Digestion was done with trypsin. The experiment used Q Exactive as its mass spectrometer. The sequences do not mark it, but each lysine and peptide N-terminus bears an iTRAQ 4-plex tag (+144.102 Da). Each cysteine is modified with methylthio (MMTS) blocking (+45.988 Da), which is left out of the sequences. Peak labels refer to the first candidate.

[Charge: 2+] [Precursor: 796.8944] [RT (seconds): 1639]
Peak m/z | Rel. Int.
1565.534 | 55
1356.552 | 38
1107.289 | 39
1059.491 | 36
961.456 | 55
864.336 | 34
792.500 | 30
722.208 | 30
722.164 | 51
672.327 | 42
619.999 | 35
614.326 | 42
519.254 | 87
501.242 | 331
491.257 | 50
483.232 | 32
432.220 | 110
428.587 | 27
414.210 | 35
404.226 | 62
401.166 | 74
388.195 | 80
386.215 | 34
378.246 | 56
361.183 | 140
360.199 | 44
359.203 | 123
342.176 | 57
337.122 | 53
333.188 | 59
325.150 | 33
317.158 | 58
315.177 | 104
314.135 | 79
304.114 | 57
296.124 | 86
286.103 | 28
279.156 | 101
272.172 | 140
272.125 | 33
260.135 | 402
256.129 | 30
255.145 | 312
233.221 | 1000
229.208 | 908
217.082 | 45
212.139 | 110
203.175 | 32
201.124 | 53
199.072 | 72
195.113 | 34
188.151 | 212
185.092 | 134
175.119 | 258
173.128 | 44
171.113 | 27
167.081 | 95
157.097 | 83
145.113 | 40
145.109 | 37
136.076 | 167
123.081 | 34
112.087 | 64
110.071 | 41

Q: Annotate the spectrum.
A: {"175.119": "y1 +R", "272.172": "y2 +P", "359.203": "y3 +S", "672.327": "y6 +PSE", "961.456": "y9 +STT", "260.135": "b1 +D", "361.183": "b2 +T", "432.220": "b3 +A", "519.254": "b4 +S", "255.145": "y2-NH3", "342.176": "y3-NH3", "414.210": "b3-H2O", "501.242": "b4-H2O", "614.326": "b5-H2O", "333.188": "a2", "404.226": "a3", "491.257": "a4", "286.103": "int. SES-H2O", "296.124": "int. PSE-H2O", "304.114": "int. SES", "314.135": "int. PSE", "401.166": "int. PSES", "112.087": "imm. R-NH3", "145.109": "tag ion"}

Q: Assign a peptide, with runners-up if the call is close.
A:
1) DTASLSTTPSESPR | 0.99

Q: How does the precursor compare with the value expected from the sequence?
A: Calculation gives m/z 796.8978, hence an error of -4.3 ppm.

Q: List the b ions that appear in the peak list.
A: b1, b2, b3 and b4.